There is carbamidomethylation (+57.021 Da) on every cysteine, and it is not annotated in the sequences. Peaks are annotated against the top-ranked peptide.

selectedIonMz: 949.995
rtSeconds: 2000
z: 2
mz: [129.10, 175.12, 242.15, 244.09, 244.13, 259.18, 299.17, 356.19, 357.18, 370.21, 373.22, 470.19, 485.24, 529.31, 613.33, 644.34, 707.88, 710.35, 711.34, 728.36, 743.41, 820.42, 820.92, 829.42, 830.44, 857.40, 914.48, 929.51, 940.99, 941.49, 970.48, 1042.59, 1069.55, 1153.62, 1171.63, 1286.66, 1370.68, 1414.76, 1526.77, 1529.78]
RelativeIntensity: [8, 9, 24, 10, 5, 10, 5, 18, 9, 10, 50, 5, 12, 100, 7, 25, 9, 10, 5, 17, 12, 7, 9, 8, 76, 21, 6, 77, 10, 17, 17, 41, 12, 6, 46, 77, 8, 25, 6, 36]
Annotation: 175.12: y(1) +R, 373.22: y(3) +PT, 529.31: y(5) +GV, 644.34: y(6) +D, 743.41: y(7) +V, 830.44: y(8) +S, 929.51: y(9) +V, 1042.59: y(10) +I, 1171.63: y(11) +E, 1286.66: y(12) +D, 1414.76: y(13) +K, 707.88: y(13)^2, 1529.78: y(14) +D, 829.42: y(15)^2 +Q, 914.48: y(17)^2 +GL, 242.15: b(3) +AGL, 370.21: b(4) +Q, 485.24: b(5) +D, 613.33: b(6) +K, 728.36: b(7) +D, 857.40: b(8) +E, 970.48: b(9) +I, 1069.55: b(10) +V, 1370.68: b(13) +SVD, 1526.77: b(15) +GV, 356.19: y(3)-NH3, 1153.62: y(11)-H2O, 820.42: y(15)-H2O^2, 820.92: y(15)-NH3^2, 710.35: b(7)-H2O, 940.99: p-H2O^2, 941.49: p-NH3^2, 244.09: int. QD, 244.13: int. DK, 299.17: int. GLQ, 357.18: int. LQD
Candidate: AGLQDKDEIVSVDGVPTR
How sure: very high, 99%
Calculated monoisotopic mass: 1897.9745 Da
Explained intensity: 97%
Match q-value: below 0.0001
Protein match: Peptidase (CTM62_09230, A0A2D3L8Z5)
Taxon: Prevotella intermedia

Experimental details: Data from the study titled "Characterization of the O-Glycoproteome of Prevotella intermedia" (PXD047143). Sampled organism(s): Prevotella intermedia ATCC 25611 = DSM 20706. Sample conditions: strain: ATCC 25611. Digestion protease: trypsin. The mass spectrometer was Orbitrap Fusion Lumos.